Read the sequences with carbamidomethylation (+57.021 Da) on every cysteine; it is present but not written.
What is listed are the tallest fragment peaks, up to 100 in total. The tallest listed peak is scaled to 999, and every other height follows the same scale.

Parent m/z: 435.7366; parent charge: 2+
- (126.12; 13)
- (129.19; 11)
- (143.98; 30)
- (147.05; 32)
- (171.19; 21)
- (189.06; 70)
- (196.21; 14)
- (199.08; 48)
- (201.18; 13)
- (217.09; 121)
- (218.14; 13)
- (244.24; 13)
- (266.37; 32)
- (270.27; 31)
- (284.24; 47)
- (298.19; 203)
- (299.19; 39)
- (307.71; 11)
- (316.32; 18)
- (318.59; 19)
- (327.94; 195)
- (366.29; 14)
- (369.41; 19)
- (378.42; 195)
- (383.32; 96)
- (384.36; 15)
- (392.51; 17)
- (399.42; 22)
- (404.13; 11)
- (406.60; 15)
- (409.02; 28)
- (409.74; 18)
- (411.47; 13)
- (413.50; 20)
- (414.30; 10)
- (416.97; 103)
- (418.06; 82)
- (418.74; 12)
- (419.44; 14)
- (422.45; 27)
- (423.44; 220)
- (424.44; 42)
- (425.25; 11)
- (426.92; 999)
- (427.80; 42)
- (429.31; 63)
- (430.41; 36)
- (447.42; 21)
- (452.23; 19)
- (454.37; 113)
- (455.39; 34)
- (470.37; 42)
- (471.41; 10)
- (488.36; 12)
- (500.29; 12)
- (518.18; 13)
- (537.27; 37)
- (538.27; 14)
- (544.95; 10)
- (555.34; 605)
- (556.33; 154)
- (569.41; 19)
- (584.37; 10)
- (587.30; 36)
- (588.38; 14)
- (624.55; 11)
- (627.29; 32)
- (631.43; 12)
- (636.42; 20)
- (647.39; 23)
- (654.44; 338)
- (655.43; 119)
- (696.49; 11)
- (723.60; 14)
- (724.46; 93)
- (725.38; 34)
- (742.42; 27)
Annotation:
| m/z | ion |
|---|---|
| 147.05 | y1 |
| 189.06 | a2 |
| 199.08 | b2-18 |
| 217.09 | b2 |
| 284.24 | y2 |
| 298.19 | b3-18 |
| 327.94 | y6^2 |
| 378.42 | y7^2 |
| 383.32 | y3 |
| 384.36 | y3+i |
| 426.92 | prec-18^2 |
| 454.37 | y4 |
| 455.39 | y4+i |
| 470.37 | b5-18 |
| 471.41 | b5-18+i |
| 537.27 | y5-18 |
| 538.27 | y5-18+i |
| 555.34 | y5 |
| 556.33 | y5+i |
| 587.30 | b6 |
| 588.38 | b6+i |
| 636.42 | y6-18 |
| 654.44 | y6 |
| 655.43 | y6+i |
| 724.46 | b7 |
| 725.38 | b7+i |
Top hit: DTVTAVHK
Est. probability: 0.99
Also possible: none found
Modifications: none
Molecular formula: C37H63N11O13
Calculated monoisotopic mass: 869.4607 Da
Backbone bonds with an ion: 7 of 7
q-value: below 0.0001
Precursor neutral mass: 869.459 Da
Order not fixed by the main ion series: none

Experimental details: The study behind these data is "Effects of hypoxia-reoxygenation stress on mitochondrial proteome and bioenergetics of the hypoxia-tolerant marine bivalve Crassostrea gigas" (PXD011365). The origin of the sample is Magallana gigas. Sample conditions: material: gill mitochondria; extract: phosphoprotein-enriched mitochondrial proteins. Proteins were digested with trypsin. Fragments were measured at unit resolution, so match them within 0.5 m/z.